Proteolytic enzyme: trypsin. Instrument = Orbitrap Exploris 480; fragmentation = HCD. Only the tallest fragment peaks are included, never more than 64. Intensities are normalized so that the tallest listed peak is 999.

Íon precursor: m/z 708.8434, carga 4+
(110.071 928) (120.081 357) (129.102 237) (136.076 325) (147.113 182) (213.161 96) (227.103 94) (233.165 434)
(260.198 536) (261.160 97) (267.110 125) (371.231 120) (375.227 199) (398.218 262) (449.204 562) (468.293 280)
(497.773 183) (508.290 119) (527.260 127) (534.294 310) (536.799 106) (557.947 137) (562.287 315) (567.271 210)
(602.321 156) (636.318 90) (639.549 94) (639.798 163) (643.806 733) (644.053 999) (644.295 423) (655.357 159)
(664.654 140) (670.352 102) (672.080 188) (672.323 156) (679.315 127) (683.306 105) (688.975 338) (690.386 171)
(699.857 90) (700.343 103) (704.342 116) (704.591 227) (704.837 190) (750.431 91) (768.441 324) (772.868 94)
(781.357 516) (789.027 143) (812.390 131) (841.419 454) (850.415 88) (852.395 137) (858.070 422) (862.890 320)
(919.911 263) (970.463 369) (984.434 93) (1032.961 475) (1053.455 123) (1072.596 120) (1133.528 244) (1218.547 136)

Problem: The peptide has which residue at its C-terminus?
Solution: Residue: lysine (K).

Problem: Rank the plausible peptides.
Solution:
1. FLHEKIPENYGFSHYEGNSDAHLK - almost certain

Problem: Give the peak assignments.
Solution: 644.053 y22(4+)+i, 110.071 immonium H, 643.806 y22(4+), 260.198 y2, 781.357 y14(2+), 1032.961 y18(2+), 841.419 y8, 233.165 a2, 858.070 y22(3+), 970.463 y9, 120.081 immonium F, 688.975 y18(3+), 136.076 immonium Y, 768.441 b6, 862.890 y15(2+), 468.293 y4, 919.911 y16(2+), 398.218 b3, 1133.528 y10, 129.102 y1-18, 704.591 precursor-17(4+), 567.271 y10(2+), 704.837 precursor-17(4+)+i, 497.773 b8(2+), 147.113 y1, 655.357 b5, 789.027 b20(3+), 664.654 b16(3+), 1218.547 b21(2+), 812.390 y21(3+), 679.315 y12(2+), 527.260 b4, 267.110 internal-HE, 371.231 internal-EKI, 508.290 internal-LHEK, 704.342 precursor-18(4+), 670.352 y6, 261.160 b2, 227.103 internal-PE, 984.434 y17(2+), 750.431 b6-18, 636.318 b10(2+), 850.415 b14(2+)